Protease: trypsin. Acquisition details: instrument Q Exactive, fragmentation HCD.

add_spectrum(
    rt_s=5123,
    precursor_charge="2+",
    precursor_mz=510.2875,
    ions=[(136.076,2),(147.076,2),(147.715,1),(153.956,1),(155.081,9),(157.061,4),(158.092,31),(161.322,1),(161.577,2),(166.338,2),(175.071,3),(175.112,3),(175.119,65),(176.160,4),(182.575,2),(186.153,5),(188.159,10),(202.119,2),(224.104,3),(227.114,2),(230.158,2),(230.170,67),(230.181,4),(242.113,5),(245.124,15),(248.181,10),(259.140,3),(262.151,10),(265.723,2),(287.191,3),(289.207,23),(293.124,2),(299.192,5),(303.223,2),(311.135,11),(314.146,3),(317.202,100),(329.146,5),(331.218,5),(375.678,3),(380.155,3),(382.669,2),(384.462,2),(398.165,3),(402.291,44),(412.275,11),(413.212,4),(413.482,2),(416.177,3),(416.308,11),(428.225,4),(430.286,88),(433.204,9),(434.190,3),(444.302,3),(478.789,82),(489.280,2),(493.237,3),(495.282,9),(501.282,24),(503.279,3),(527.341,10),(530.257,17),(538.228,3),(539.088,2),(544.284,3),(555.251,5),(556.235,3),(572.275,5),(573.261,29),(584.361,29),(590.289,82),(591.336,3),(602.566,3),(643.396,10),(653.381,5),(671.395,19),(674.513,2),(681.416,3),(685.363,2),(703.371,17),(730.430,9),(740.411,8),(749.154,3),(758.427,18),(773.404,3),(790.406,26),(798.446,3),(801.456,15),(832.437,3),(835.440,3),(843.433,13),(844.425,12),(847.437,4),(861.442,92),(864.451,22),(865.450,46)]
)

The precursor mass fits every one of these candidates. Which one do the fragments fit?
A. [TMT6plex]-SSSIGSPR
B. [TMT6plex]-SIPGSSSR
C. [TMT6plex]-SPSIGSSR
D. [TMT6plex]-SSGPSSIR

Best fit: B
Matched b and y ions: 3 for A, 11 for B, 7 for C and 3 for D.

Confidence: almost certain, 99%
Fragment assignments: 147.076 = int SS-CO; 155.081 = int PG; 157.061 = int SS-H2O; 158.092 = y1-NH3; 175.071 = int SS; 175.119 = y1; 224.104 = int PGS-H2O; 230.170 = whole tag; 242.113 = int PGS; 245.124 = y2-NH3; 262.151 = y2; 289.207 = a1; 317.202 = b1; 329.146 = int PGSS; 402.291 = a2; 412.275 = b2-H2O; 416.177 = int PGSSS; 430.286 = b2; 493.237 = y5; 501.282 = prec-H2O++; 527.341 = b3; 572.275 = y6-H2O; 573.261 = y6-NH3; 584.361 = b4; 590.289 = y6; 643.396 = a5; 653.381 = b5-H2O; 671.395 = b5; 685.363 = y7-H2O; 703.371 = y7; 730.430 = a6; 740.411 = b6-H2O; 758.427 = b6